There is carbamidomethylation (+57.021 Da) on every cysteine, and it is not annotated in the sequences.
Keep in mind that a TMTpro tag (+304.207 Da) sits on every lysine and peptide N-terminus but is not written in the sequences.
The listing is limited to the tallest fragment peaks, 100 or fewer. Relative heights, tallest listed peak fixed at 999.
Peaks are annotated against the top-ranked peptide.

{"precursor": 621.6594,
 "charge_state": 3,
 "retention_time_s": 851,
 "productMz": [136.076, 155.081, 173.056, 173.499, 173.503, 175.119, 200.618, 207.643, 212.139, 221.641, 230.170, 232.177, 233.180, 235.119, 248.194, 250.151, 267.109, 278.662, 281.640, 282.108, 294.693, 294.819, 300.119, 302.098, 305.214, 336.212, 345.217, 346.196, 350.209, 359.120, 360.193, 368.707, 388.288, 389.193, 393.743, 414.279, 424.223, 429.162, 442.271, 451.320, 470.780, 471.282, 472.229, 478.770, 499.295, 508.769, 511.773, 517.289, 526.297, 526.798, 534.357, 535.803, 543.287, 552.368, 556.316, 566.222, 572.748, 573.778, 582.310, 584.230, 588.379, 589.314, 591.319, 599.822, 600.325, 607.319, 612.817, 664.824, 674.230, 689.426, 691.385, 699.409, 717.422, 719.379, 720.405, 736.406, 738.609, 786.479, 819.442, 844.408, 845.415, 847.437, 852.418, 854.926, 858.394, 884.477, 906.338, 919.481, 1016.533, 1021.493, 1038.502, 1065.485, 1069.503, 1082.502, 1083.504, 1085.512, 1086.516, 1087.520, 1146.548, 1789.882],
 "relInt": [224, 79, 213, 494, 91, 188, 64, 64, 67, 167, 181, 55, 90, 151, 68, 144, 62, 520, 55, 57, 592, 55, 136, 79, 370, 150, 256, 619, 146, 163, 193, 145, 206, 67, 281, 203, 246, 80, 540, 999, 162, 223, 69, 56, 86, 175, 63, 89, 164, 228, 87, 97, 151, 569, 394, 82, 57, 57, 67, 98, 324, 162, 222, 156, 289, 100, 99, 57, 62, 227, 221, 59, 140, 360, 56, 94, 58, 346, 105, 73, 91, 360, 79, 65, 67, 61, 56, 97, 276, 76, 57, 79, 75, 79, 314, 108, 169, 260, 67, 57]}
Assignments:
imm Y	136.076
b1++	221.641
b2++	250.151
b3++	278.662
int. PSD-H2O	282.108
y2++	294.693
int. PSD	300.119
cleaved tag	305.214
y3-H2O++	350.209
b4++	360.193
a1	414.279
b5++	424.223
int. PSDE	429.162
b1	442.271
y1	451.320
b2	499.295
y6++	508.769
b3	556.316
int. PSDEH	566.222
b8++	573.778
y2	588.379
a4	691.385
y3-H2O	699.409
y3	717.422
b4	719.379
a5	819.442
b5	847.437
y5	919.481
y6	1016.533
b8	1146.548
Matches:
* HGGYQPSDEHK, probability 99%
Calculated mass: 1861.9568 Da
Mass error: -0.2 ppm
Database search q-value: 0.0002
Source protein: Creatine kinase B-type (Ckb, P07335)
Taxon: Rattus norvegicus
Observed mass: 1861.956 Da

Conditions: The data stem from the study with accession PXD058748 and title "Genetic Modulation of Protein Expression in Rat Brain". The biological source of the sample is Rattus norvegicus. The sample: material: whole brain. Enzyme: trypsin. Acquired on Orbitrap Fusion with HCD.